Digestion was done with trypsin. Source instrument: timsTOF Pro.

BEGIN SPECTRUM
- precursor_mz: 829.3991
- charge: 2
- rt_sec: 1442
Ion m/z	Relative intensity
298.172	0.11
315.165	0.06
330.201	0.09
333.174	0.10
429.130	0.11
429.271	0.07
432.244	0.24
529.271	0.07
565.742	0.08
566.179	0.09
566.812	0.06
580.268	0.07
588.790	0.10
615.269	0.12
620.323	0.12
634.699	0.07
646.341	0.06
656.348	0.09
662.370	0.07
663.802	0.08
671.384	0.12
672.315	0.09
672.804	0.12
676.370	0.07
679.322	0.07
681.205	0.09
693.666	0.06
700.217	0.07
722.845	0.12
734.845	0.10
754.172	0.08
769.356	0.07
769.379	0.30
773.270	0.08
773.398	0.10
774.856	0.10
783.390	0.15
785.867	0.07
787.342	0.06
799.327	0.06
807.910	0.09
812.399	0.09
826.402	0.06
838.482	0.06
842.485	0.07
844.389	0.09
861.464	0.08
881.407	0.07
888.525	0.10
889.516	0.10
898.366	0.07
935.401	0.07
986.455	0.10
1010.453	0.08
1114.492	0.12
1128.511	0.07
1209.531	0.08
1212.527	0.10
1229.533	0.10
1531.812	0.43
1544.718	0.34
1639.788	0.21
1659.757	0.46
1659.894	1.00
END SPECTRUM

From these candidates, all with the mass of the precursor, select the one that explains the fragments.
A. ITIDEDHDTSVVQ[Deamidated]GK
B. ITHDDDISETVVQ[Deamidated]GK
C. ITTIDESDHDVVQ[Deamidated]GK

The answer is ITTIDESDHDVVQ[Deamidated]GK, option C. Per candidate, the matched b and y ions number 3 for A, 3 for B and 9 for C.

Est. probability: 0.90
Peak annotations: 333.174: y3 | 432.244: y4 | 646.341: y6 | 783.390: y7 | 1114.492: y10 | 1229.533: y11 | 615.269: y11^2+ | 1544.718: y14 | 429.271: b4 | 315.165: y3-H2O | 881.407: y8-NH3 | 298.172: b3-H2O